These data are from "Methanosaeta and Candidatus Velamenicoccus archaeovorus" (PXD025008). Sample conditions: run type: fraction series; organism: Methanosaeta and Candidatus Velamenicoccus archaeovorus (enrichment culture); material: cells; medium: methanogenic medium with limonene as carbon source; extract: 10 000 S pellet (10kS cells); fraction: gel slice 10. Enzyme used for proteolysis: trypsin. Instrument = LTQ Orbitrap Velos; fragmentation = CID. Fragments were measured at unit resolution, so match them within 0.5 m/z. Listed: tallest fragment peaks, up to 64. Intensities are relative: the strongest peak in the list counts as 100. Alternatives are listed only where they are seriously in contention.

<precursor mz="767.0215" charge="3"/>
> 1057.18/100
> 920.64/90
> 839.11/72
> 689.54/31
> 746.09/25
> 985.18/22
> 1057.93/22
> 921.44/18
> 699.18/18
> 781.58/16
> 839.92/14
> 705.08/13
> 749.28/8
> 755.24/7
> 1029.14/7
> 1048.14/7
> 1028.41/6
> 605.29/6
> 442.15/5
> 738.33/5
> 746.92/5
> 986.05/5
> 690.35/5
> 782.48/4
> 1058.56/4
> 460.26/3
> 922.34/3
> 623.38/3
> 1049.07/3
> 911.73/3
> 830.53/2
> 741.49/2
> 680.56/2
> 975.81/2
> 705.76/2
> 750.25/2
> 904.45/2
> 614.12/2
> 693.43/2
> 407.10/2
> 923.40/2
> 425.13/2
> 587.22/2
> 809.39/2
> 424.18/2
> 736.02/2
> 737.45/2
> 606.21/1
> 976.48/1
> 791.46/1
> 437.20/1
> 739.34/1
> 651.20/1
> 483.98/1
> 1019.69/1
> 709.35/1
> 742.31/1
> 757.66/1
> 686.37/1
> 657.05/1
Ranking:
1. SVGSEYN[Deamidated]ALPNAEEKQNYER	fairly confident
Formula: C97H147N27O38
Theoretical neutral mass: 2298.0400 Da
Mass error: +1.1 ppm
Explained intensity: 73%
Bond coverage: 8 of 19
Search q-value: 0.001
Observed mass: 2298.043 Da
Order not fixed by the main ion series: S1-V2, P10-R20
Peak assignments:
> 1057.18/100 (y18^2)
> 920.64/90 (y15^2)
> 839.11/72 (y14^2)
> 689.54/31 (y11^2)
> 746.09/25 (y12^2)
> 985.18/22 (y16^2)
> 1057.93/22 (?)
> 921.44/18 (?)
> 699.18/18 (y18-H2O^3)
> 781.58/16 (y13^2)
> 839.92/14 (?)
> 705.08/13 (y18^3)
> 749.28/8 (?)
> 755.24/7 (?)
> 1029.14/7 (?)
> 1048.14/7 (?)
> 1028.41/6 (y17^2)
> 605.29/6 (b6-H2O)
> 442.15/5 (b5-H2O)
> 738.33/5 (b7)
> 746.92/5 (?)
> 986.05/5 (?)
> 690.35/5 (?)
> 782.48/4 (?)
> 1058.56/4 (?)
> 460.26/3 (b5)
> 922.34/3 (?)
> 623.38/3 (b6)
> 1049.07/3 (?)
> 911.73/3 (?)
> 830.53/2 (?)
> 741.49/2 (?)
> 680.56/2 (?)
> 975.81/2 (?)
> 705.76/2 (?)
> 750.25/2 (?)
> 904.45/2 (b9-H2O)
> 614.12/2 (?)
> 693.43/2 (?)
> 407.10/2 (?)
> 923.40/2 (?)
> 425.13/2 (?)
> 587.22/2 (?)
> 809.39/2 (?)
> 424.18/2 (?)
> 736.02/2 (?)
> 737.45/2 (?)
> 606.21/1 (b6-H2O 13C)
> 976.48/1 (?)
> 791.46/1 (?)
> 437.20/1 (?)
> 739.34/1 (b7 13C)
> 651.20/1 (?)
> 483.98/1 (?)
> 1019.69/1 (?)
> 709.35/1 (?)
> 742.31/1 (?)
> 757.66/1 (?)
> 686.37/1 (?)
> 657.05/1 (?)